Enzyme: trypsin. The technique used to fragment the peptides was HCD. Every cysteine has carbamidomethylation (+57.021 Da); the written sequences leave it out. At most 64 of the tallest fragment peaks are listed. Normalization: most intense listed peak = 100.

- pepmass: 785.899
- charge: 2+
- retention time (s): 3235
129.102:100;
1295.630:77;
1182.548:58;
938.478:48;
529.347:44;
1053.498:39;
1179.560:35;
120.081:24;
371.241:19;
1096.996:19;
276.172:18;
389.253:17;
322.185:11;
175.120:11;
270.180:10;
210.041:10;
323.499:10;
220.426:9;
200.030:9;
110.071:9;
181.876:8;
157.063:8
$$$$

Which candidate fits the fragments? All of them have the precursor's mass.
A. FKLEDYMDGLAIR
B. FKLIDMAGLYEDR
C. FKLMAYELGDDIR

Answer: A
How many b and y ions does each candidate match? 8 for A, 5 for B and 5 for C.

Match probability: 0.99
Peak annotations:
ion	m/z
y11	1295.630
y10	1182.548
y8	938.478
y5	529.347
y9	1053.498
imm. F	120.081
b3-H2O	371.241
b2	276.172
b3	389.253
y1	175.120